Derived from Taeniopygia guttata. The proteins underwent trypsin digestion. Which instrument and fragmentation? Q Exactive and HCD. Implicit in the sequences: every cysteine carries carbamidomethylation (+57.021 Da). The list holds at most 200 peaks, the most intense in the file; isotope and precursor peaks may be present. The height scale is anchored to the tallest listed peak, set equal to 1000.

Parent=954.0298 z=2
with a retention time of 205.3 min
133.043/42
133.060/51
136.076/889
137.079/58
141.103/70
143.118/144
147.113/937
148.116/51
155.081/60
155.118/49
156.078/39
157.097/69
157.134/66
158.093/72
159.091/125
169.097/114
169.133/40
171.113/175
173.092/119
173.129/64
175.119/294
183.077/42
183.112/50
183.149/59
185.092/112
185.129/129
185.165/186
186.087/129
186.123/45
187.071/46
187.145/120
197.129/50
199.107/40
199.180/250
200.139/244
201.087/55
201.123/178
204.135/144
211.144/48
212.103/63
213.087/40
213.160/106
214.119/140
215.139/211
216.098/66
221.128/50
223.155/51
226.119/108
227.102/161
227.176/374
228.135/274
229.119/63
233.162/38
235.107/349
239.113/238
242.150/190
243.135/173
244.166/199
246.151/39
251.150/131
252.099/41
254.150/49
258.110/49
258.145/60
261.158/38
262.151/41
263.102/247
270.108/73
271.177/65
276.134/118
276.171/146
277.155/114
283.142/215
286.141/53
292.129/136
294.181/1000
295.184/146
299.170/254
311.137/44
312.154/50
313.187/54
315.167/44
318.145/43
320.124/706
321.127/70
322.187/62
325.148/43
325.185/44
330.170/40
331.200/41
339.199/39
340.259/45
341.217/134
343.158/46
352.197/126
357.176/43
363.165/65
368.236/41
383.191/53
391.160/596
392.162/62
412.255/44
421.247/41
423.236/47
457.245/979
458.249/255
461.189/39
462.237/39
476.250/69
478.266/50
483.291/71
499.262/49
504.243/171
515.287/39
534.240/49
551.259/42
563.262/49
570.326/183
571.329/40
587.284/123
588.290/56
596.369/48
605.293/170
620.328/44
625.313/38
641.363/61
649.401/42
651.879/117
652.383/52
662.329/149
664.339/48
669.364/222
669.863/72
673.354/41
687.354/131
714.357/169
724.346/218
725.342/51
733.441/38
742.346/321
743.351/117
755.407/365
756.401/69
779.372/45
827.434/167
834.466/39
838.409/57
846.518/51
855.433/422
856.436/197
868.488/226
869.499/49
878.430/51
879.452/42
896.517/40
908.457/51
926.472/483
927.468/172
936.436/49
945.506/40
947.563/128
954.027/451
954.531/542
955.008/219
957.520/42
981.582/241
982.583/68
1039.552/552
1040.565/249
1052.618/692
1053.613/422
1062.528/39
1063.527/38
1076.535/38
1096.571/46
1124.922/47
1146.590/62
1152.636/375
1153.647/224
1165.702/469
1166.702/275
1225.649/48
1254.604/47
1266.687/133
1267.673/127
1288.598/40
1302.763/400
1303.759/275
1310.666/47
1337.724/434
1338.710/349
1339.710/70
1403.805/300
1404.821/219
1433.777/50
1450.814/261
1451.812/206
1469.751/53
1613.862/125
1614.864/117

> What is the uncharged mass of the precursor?
Evaluating 2 × (m/z − 1.00728) gives 1906.045 Da.

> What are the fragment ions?
ion	m/z
y1 +K	147.113
y2 +F	294.181
y3 +Y	457.245
y4 +I	570.326
y5 +A	641.363
y6 +N	755.407
y7 +I	868.488
y8 +L	981.582
y9 +A	1052.618
y10 +L	1165.702
y11 +H	1302.763
y11++	651.879
y12 +T	1403.805
y16++	896.517
b2 +DF	263.102
b3 +G	320.124
b4 +A	391.160
b5 +L	504.243
b6 +T	605.293
b7 +H	742.346
b8 +L	855.433
b9 +A	926.472
b10 +L	1039.552
b11 +I	1152.636
b12 +N	1266.687
b13 +A	1337.724
b13++	669.364
b14 +I	1450.814
b15 +Y	1613.862
y2-H2O	276.171
y2-NH3	277.155
b6-H2O	587.284
b7-H2O	724.346
b9-H2O	908.457
b14-NH3	1433.777
a2	235.107
a3	292.129
a4	363.165
a5	476.250
a7	714.357
precursor-NH3++	945.506
precursor++	954.027
AL-CO internal	157.134
NA-CO internal	158.093
AL internal	185.129
NA internal	186.087
LT-CO internal	187.145
LT-H2O internal	197.129
LI-CO internal	199.180
IN-CO internal	200.139
LT internal	215.139
HL-CO internal	223.155
LI internal	227.176
IN internal	228.135
TH internal	239.113
GAL internal	242.150
HL internal	251.150
FGA internal	276.134
YF-CO internal	283.142
INA internal	299.170
YF internal	311.137
HLA internal	322.187
LIN internal	341.217
LTH internal	352.197
ALIN internal	412.255
ALTH internal	423.236
NAIY internal	462.237
Y immonium	136.076
Y immonium 13C	137.079
y1 13C	148.116
y2 13C	295.184
b3 13C	321.127
b4 13C	392.162
y3 13C	458.249
y4 13C	571.329
b6-H2O 13C	588.290
y11++ 13C	652.383
b13++ 13C	669.863
b7-H2O 13C	725.342
b7 13C	743.351
b8 13C	856.436
y7 13C	869.499
b9 13C	927.468
precursor++ 13C	954.531
y8 13C	982.583
y9 13C	1053.613
b11 13C	1153.647
y10 13C	1166.702
y11 13C	1303.759
b14 13C	1451.812
b15 13C	1614.864

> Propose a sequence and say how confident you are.
DFGALTHLALINAIYFK (99%)

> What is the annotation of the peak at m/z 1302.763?
Peak at m/z 1302.763, assigned y11: the last 11 residues (HLALINAIYFK), charge 1+.

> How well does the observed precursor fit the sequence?
Against the calculated m/z of 954.0249, the error is +5.1 ppm.

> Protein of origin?
Serpin family I member 1 (SERPINI1, H0ZLE4), residues 189 to 205.